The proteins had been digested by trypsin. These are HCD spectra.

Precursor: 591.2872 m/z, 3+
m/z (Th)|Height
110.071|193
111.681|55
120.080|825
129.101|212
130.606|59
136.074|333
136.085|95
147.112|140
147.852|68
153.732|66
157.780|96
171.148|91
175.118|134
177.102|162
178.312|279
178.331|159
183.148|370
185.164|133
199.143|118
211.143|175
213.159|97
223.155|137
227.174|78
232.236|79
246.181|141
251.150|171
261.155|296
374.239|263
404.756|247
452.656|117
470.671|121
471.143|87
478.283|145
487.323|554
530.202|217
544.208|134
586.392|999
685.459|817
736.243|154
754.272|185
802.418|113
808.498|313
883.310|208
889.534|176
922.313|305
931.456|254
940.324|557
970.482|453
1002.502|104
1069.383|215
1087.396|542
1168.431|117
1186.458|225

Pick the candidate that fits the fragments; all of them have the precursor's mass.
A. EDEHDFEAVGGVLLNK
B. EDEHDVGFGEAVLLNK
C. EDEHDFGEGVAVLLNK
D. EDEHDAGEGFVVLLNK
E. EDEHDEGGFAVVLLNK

EDEHDAGEGFVVLLNK, candidate D.

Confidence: 99%
Peak assignments: y1 +K at 147.112; y2 +N at 261.155; y3 +L at 374.239; y4 +L at 487.323; y5 +V at 586.392; y6 +V at 685.459; y8 +GF at 889.534; b7 at 754.272; b8 +E at 883.310; b9 +G at 940.324; b9(2+) at 470.671; b10 +F at 1087.396; b10(2+) at 544.208; b11 +V at 1186.458; y1-18 at 129.101; b7-18 at 736.243; b9-18 at 922.313; b10-18 at 1069.383; int. VV-28 at 171.148; int. VL-28 at 185.164; int. VV at 199.143; int. VL at 213.159; int. LL at 227.174; imm H at 110.071; imm F at 120.080